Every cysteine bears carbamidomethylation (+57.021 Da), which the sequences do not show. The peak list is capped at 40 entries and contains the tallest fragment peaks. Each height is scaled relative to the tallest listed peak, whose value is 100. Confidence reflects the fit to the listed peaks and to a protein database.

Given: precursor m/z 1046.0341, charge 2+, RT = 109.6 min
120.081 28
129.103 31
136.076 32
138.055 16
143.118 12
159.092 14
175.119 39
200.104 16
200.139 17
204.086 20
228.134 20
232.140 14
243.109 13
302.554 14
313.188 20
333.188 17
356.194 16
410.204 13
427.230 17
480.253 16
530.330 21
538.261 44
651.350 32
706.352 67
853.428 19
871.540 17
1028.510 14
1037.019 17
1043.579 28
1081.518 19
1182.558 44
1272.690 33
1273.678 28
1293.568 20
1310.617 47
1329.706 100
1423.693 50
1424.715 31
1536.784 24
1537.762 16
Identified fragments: y1 +R = 175.119 | y2 +G = 232.140 | y3 +T = 333.188 | y4 +F = 480.253 | y6 +PE = 706.352 | y7 +F = 853.428 | y9 +NN = 1081.518 | y10 +T = 1182.558 | y11 +Q = 1310.617 | y12 +L = 1423.693 | y13 +L = 1536.784 | b2 +QA = 200.104 | b3 +L = 313.188 | b4 +N = 427.230 | b4-NH3 = 410.204 | b5-NH3 = 538.261 | b6-NH3 = 651.350 | parent-H2O^2 = 1037.019 | int. LN-CO = 200.139 | int. LN = 228.134 | int. NQ = 243.109 | int. LNQ = 356.194 | Imm-F = 120.081
Best candidate: QALNQLLQTNNFPEFTGR - almost certain
Molecular formula: C92H143N27O29
Monoisotopic mass: 2090.0545 Da
Precursor error: -0.4 ppm
Backbone bonds with an ion: 14 of 17
Order not fixed by the main ion series: Q1-A2, P13-E14

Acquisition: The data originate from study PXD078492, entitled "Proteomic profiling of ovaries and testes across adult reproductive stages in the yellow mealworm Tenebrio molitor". This sample is of Tenebrio molitor origin. Conditions of this sample: material: ovary; time: 1 days post-eclosion. enzyme=trypsin. MS2 spectra: HCD, acquired on Q Exactive HF.